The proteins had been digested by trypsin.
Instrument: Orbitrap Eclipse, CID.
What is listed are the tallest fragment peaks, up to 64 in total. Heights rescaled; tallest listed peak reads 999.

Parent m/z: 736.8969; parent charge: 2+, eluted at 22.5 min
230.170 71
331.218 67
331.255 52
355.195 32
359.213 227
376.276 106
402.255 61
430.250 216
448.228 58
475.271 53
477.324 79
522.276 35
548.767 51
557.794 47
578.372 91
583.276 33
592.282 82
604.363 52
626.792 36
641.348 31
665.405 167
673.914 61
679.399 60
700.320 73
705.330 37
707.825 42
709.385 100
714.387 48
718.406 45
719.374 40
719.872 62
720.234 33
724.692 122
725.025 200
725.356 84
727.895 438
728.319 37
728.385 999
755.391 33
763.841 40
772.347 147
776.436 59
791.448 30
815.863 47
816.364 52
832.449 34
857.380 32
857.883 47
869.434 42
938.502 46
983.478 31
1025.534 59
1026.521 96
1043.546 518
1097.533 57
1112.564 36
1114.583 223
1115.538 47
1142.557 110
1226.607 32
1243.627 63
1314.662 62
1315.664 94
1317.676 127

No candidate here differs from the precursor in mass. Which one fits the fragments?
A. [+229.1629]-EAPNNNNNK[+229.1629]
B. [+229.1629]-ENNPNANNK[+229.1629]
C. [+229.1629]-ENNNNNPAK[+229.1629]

A fits best. b and y ions with a match: 14 for A, 8 for B and 5 for C.

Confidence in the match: confident
Explained peaks:
376.276  y1
604.363  y3
718.406  y4
832.449  y5
1043.546  y7
522.276  y7^2+
1114.583  y8
557.794  y8^2+
359.213  b1
430.250  b2
641.348  b4
755.391  b5
869.434  b6
983.478  b7
1026.521  y7-NH3
331.218  a1
402.255  a2
727.895  prec-H2O^2+
728.385  prec-NH3^2+
230.170  cleaved tag